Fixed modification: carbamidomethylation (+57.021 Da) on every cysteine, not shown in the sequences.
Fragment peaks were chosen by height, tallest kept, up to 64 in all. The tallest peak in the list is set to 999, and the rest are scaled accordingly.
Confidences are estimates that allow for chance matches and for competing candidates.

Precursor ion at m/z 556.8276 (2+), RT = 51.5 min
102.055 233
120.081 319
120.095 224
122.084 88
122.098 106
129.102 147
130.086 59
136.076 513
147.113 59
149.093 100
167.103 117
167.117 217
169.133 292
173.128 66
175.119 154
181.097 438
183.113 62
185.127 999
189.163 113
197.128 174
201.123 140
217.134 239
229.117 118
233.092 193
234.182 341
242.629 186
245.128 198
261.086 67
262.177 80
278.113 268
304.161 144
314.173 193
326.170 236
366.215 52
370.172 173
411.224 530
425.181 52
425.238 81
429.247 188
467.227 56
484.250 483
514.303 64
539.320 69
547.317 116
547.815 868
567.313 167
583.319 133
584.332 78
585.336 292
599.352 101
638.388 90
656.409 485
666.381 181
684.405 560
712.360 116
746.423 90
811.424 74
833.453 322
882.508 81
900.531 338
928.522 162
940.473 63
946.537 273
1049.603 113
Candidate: R[+10.0083]LSFAVPFR[+10.0083] (very high)
Modified residues: a heavy SILAC label on R1 and a heavy SILAC label on R9; Elemental formula: C40[13C]12H81N7[15N]8O11; Share of listed intensity explained: 40%; Bonds covered: 7 of 8; Protein: DNA-dependent protein kinase catalytic subunit (PRKDC, P78527); Protein's organism: Homo sapiens; Order not shown by the fragments: P7-F8
Ions assigned: 185.127 (y(1)) | 547.815 (precursor-H2O^2) | 684.405 (b(6)) | 656.409 (a(6)) | 900.531 (a(8)) | 833.453 (y(7)) | 120.081 (F immonium) | 585.336 (b(5)) | 946.537 (y(8)) | 167.117 (y(1)-H2O) | 429.247 (y(3)) | 928.522 (b(8)) | 599.352 (y(5)) | 746.423 (y(6)) | 514.303 (b(4))

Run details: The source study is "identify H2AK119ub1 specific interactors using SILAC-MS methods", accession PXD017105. The biological material was derived from Homo sapiens. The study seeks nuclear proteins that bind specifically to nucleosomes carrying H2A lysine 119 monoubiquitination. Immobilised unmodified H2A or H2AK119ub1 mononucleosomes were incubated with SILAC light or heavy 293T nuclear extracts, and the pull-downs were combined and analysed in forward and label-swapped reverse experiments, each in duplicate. Digestion was done with trypsin. Instrument: Q Exactive; fragmentation: HCD.